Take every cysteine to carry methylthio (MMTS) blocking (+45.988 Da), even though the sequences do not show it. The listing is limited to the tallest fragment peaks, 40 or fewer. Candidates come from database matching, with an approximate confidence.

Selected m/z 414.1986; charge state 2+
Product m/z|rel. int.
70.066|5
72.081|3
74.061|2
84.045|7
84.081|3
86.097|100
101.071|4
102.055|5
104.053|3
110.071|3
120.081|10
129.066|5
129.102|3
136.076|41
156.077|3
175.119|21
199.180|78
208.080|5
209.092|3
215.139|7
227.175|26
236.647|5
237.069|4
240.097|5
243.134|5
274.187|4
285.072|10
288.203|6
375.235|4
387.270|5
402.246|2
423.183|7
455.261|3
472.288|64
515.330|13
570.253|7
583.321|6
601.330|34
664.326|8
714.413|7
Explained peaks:
175.119	y1+ +R
274.187	y2+ +V
387.270	y3+ +L
515.330	y5+ +AG
664.326	y6+ +C
285.072	a2+
72.081	Imm-V
86.097	Imm-L/I
136.076	Imm-Y
Candidate: YCAGLVR
ID confidence: 0.95
Modifications: only the fixed ones; Elemental formula: C35H58N10O9S2; Calculated monoisotopic mass: 826.3830 Da; Mass error: -0.4 ppm; Cleavages seen: 5 of 6; Taxon: Mus musculus

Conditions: The sample material stems from Mus musculus. Sample conditions: strain: TSGFP trophoblast stem cell line; material: trophoblast stem cells; genotype: Tbl1x-3xFlag overexpression; treatment: PD0325901; dose: 3 µM; extract: anti-FLAG co-immunoprecipitation of nuclear extract, on-bead digest; method: Q Exactive HF. Digestion protease: trypsin. Acquired with HCD fragmentation.